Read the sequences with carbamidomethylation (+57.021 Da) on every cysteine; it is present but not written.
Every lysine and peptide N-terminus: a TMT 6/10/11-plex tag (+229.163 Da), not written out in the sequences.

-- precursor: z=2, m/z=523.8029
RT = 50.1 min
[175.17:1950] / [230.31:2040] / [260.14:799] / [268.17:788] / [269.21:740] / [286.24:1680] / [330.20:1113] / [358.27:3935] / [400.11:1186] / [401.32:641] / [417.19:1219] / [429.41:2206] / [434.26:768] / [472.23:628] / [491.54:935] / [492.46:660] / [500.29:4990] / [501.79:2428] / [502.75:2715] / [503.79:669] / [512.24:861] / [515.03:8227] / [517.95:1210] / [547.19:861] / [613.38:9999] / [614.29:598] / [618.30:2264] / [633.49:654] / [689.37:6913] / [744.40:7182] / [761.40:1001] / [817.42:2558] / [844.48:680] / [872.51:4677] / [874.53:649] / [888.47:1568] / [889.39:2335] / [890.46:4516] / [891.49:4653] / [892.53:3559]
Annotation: y1 (175.17), y2-NH3 (286.24), a1 (330.20), b1 (358.27), y3-NH3 (417.19), b2 (429.41), y3 (434.26), a3 (472.23), b3 (500.29), parent-H2O 2+ (515.03), y4 (547.19), b4 (613.38), b4 13C (614.29), y5 (618.30), y6 (689.37), b5 (744.40), a6 (844.48), b6 (872.51)
Proposed peptides: {"QAALMQR": 0.99}
Mods: only the fixed ones
Formula: C41[13C]4H80N13[15N]O12S
Theoretical neutral mass: 1045.5905 Da
Precursor error: +0.7 ppm
Explained intensity: 62%
Protein: Ecotropic viral integration site 5 protein (PAPYR_11138, A0ABQ8U7C1)
Location: 953-959
Species: Paratrimastix pyriformis
Measured neutral mass: 1045.591 Da
Residues whose order the peaks leave open: none

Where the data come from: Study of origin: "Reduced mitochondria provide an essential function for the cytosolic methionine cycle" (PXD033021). The sample derives from Paratrimastix pyriformis. Conditions of this sample: material: cells; tmt channels: differential centrifugation subcellular fractions (LOPIT). The digest was prepared with trypsin. The instrument was Orbitrap Fusion, and the fragmentation method was CID. Fragment m/z values are accurate only to about 0.5.